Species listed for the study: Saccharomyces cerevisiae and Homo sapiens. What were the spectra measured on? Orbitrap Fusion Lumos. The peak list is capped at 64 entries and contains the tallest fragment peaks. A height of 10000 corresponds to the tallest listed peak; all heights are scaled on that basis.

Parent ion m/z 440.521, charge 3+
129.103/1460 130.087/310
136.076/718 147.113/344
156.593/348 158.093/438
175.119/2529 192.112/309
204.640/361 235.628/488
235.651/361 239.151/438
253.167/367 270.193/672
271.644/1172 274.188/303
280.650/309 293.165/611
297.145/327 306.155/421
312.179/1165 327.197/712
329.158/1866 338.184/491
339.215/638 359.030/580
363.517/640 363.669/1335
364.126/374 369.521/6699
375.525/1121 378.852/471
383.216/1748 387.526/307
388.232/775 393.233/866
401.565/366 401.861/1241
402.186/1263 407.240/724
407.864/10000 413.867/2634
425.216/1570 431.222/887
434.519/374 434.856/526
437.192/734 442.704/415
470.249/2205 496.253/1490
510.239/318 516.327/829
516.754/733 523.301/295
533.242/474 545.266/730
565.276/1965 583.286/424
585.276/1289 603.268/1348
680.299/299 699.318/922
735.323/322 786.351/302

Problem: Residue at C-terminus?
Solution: Arginine, i.e. R.

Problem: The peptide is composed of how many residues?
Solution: It has 11 residues.

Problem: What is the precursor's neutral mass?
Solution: Result 1318.541 Da; calc: (m/z − 1.00728) × 3.

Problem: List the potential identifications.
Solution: DGGRRDS[+79.9663]ASYR - 99%

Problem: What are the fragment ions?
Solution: 175.119 -> y1, 338.184 -> y2, 425.216 -> y3, 496.253 -> y4, 402.186 -> y10+++, 271.644 -> b5++, 329.158 -> b6++, 158.093 -> y1-NH3, 565.276 -> y5-H3PO4, 680.299 -> y6-H3PO4, 363.669 -> b7-H3PO4++, 442.704 -> b9-H3PO4++, 407.864 -> prec-H3PO4+++, 434.519 -> prec-H2O+++, 136.076 -> immonium Y, 434.856 -> prec-H2O+++ M+1